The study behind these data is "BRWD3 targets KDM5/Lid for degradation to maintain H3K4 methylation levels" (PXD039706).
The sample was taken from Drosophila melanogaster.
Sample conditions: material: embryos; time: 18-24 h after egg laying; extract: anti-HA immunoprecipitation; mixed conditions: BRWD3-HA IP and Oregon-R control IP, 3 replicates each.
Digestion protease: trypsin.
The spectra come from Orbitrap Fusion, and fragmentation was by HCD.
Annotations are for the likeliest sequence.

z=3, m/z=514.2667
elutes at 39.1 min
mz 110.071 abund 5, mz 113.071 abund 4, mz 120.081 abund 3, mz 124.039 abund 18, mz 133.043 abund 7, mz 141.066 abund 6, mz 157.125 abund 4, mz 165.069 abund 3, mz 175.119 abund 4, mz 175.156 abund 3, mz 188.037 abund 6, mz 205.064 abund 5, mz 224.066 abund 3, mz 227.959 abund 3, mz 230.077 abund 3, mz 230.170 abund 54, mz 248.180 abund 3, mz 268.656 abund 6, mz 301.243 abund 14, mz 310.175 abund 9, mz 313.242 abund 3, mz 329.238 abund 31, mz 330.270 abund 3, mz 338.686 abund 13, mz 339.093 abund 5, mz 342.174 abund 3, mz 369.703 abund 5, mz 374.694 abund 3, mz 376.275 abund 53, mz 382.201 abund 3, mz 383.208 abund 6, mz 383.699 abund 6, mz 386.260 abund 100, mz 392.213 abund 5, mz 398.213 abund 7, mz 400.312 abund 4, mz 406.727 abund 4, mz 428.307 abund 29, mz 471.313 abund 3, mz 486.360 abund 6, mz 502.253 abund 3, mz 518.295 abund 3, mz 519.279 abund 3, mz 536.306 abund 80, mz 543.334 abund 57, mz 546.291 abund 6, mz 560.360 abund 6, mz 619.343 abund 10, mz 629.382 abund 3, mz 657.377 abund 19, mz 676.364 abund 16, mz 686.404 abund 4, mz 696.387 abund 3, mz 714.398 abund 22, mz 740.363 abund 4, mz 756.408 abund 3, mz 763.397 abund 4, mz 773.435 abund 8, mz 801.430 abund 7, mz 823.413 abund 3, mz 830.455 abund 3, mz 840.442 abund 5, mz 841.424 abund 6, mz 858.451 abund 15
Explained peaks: y1 +K[TMT6plex] (376.275); y2 +C[Carbamidomethyl] (536.306); y2++ (268.656); y3++ +M[Oxidation] (342.174); y4 +G (740.363); b1 +[TMT6plex]-V (329.238); b2 +V (428.307); b3 +D (543.334); b4 +N (657.377); b5 +G (714.398); b6 +S (801.430); b7 +G (858.451); y2-H2O (518.295); y2-NH3 (519.279); y3-CH4SO (619.343); y3-CH4SO++ (310.175); y4-CH4SO (676.364); y5-CH4SO (763.397); b5-H2O (696.387); b7-H2O (840.442); b7-NH3 (841.424); a1 (301.243); a2 (400.312); a4 (629.382); a5 (686.404); a6 (773.435); a7 (830.455); int(GM[Oxidation]) (205.064); int(DN) (230.077); C(cam) immonium (133.043); whole tag (230.170)
Likeliest peptide: [TMT6plex]-VVDNGSGM[Oxidation]C[Carbamidomethyl]K[TMT6plex]
Est. probability: 99%
Chemical formula: C57[13C]8H111N15[15N]2O21S2
Theoretical neutral mass: 1539.7791 Da
Error: -0.5 ppm
Explained intensity: 66%
Bonds covered: 9 of 9
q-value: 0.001
Cleavage: one end was not made by the enzyme
Stretches of unproven order: none